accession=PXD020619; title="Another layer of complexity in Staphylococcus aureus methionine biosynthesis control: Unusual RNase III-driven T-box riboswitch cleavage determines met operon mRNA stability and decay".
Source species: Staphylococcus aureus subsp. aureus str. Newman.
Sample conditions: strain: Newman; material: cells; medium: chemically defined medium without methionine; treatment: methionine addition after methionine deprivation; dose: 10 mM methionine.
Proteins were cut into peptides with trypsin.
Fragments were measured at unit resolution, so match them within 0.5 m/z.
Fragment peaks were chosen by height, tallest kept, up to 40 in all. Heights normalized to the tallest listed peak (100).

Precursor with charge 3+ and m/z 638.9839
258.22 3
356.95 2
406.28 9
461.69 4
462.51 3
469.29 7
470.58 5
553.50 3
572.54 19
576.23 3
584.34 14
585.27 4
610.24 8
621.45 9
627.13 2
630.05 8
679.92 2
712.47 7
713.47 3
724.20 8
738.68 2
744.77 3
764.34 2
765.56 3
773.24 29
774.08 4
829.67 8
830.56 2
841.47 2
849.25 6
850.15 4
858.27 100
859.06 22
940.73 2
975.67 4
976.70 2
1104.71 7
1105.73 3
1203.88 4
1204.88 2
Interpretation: SLGLGERFDEVKDMYR
Confidence: 0.99
Theoretical neutral mass: 1913.9305 Da
Intensity explained: 68%
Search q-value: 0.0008
From protein: Pyruvate carboxylase (pycA, A0A0H3JRU9)
Residues: 848-863
Organism: Staphylococcus aureus
Residues the ladder does not order: S1-L2, G5-E6, R7-D9, M14-R16
Fragment matches:
b3: 258.22
y5 2+: 356.95
y6 2+: 406.28
y3: 469.29
y14 3+: 572.54
y4: 584.34
y4 M+1: 585.27
y10 2+: 679.92
y5: 712.47
b13 2+: 724.20
y12 2+: 773.24
y13 2+: 829.67
y14 2+: 858.27
b9: 975.67
b9 M+1: 976.70
b10: 1104.71
b10 M+1: 1105.73